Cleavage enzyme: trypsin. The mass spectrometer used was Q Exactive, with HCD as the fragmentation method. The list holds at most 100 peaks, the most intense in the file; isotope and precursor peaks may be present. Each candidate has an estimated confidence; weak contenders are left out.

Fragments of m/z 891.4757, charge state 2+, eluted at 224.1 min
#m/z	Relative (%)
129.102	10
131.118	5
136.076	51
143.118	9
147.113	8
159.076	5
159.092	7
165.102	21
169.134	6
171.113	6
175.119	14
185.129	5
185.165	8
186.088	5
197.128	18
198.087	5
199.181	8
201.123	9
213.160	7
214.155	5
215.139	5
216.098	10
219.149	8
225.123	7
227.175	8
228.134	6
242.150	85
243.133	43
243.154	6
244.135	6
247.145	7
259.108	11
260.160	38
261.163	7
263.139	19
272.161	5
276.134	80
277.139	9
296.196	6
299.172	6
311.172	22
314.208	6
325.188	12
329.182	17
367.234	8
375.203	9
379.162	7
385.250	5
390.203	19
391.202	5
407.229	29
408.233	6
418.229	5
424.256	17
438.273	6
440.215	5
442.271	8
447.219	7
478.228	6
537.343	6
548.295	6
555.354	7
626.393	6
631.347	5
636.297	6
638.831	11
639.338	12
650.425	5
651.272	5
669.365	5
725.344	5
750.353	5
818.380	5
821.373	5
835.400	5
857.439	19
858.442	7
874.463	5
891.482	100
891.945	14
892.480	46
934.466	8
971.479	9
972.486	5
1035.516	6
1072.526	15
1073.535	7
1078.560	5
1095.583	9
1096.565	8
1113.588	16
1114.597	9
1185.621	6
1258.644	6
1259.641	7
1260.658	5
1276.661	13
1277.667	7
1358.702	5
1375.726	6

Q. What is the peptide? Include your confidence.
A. LQSILANSASQYVFQL - 99%

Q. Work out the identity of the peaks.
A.
m/z 260.160: y2+
m/z 407.229: y3+
m/z 669.365: y5+
m/z 242.150: b2+
m/z 329.182: b3+
m/z 442.271: b4+
m/z 555.354: b5+
m/z 626.393: b6+
m/z 1113.588: b11+
m/z 1276.661: b12+
m/z 1375.726: b13+
m/z 243.133: y2-NH3+
m/z 390.203: y3-NH3+
m/z 225.123: b2-NH3+
m/z 311.172: b3-H2O+
m/z 424.256: b4-H2O+
m/z 537.343: b5-H2O+
m/z 1095.583: b11-H2O+
m/z 1096.565: b11-NH3+
m/z 1258.644: b12-H2O+
m/z 1259.641: b12-NH3+
m/z 1358.702: b13-NH3+
m/z 214.155: a2+
m/z 891.482: precursor++
m/z 159.076: SA internal
m/z 185.129: LA internal
m/z 186.088: AN internal
m/z 198.087: QS-H2O internal
m/z 199.181: IL-CO internal
m/z 201.123: SI internal
m/z 216.098: QS internal
m/z 219.149: VF-CO internal
m/z 227.175: IL internal
m/z 247.145: VF internal
m/z 263.139: YV internal
m/z 276.134: FQ internal
m/z 296.196: SIL-H2O internal
m/z 299.172: LAN internal
m/z 314.208: SIL internal
m/z 375.203: VFQ internal
m/z 379.162: SQY internal
m/z 478.228: SQYV internal
m/z 136.076: Imm-Y
m/z 243.154: b2+ isotope
m/z 244.135: y2-NH3+ isotope
m/z 261.163: y2+ isotope
m/z 277.139: FQ internal isotope
m/z 408.233: y3+ isotope
m/z 1114.597: b11+ isotope
m/z 1277.667: b12+ isotope

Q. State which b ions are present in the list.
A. b2, b3, b4, b5, b6, b11, b12 and b13.

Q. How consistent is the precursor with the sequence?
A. The mass error is +0.5 ppm, as the calculated m/z is 891.4753.

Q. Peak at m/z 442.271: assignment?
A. The peak at m/z 442.271 is assigned to b4+, which represents the first 4 residues (LQSI), charge 1+.

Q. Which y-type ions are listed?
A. y2, y3 and y5.